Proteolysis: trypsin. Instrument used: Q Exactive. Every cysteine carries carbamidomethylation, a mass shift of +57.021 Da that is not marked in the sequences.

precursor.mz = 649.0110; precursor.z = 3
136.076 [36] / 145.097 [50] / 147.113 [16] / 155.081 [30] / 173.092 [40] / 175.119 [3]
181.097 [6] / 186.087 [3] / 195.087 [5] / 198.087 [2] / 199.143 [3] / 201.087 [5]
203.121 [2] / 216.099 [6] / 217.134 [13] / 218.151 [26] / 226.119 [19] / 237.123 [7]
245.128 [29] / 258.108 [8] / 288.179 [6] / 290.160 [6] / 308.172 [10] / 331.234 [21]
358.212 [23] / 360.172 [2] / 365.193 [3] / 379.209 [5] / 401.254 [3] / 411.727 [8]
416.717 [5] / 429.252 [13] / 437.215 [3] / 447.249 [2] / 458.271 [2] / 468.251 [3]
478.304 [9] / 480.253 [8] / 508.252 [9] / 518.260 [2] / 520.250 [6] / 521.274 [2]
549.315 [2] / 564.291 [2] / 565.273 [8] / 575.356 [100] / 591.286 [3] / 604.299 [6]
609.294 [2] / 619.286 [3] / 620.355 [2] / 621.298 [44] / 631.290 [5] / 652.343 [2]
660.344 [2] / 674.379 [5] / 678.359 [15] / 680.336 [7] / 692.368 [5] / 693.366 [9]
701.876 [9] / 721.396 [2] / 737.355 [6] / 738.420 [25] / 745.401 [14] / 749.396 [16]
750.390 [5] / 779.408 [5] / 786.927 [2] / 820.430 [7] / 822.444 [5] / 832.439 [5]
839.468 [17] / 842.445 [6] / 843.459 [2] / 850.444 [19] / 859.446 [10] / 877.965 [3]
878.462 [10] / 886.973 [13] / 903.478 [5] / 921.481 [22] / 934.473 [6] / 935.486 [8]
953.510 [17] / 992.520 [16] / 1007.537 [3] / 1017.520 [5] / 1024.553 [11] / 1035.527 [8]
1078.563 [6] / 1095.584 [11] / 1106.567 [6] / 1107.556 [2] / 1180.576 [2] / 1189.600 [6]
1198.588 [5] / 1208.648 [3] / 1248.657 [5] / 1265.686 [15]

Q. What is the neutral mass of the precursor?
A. 1944.011 Da [(m/z − 1.00728) × 3].

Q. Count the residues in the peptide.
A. 19 residues.

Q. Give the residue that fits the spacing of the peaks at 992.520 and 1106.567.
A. Taking the difference yields 114.047, in agreement with asparagine (N), residue mass 114.043.

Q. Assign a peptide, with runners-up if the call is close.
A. ATAEGLHGLAANTYPFLAK
Confidence: 0.99
Close rivals: none in contention

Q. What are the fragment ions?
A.
mz,ion
136.076,imm(Y)
145.097,a2+
147.113,y1+
155.081,b2-H2O+
173.092,b2+
186.087,AN internal
195.087,HG internal
198.087,NT-H2O internal
201.087,AE internal
216.099,NT internal
217.134,PF-CO internal
218.151,y2+
226.119,b3-H2O+
245.128,PF internal
258.108,AEG internal
288.179,y5++
308.172,GLH internal
331.234,y3+
358.212,PFL internal
360.172,b8-H2O++
365.193,GLHG internal
379.209,HGLA internal
411.727,y7-NH3++
416.717,b9-H2O++
429.252,PFLA internal
437.215,EGLH internal
468.251,y8-H2O++
478.304,y4+
521.274,YPFL internal
575.356,y5+
652.343,a7+
680.336,b7+
693.366,y13-NH3++
701.876,y13++
721.396,y6-NH3+
737.355,b8+
738.420,y6+
786.927,y15++
822.444,y7-NH3+
832.439,b9-H2O+
839.468,y7+
842.445,y16-H2O++
850.444,b9+
877.965,y17-H2O++
878.462,y17-NH3++
886.973,y17++
903.478,b10-H2O+
921.481,b10+
953.510,y8+
992.520,b11+
1024.553,y9+
1078.563,y10-NH3+
1095.584,y10+
1106.567,b12+
1189.600,b13-H2O+
1248.657,y12-NH3+
1265.686,y12+

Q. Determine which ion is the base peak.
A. At m/z 575.356: y5+, corresponding to the last 5 residues (PFLAK), charge 1+.

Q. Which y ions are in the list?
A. y1, y2, y3, y4, y5, y6, y7, y8, y9, y10, y12, y13, y15 and y17.

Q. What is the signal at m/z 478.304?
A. That peak, m/z 478.304, is y4+: the last 4 residues (FLAK), charge 1+.

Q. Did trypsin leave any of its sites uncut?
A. None.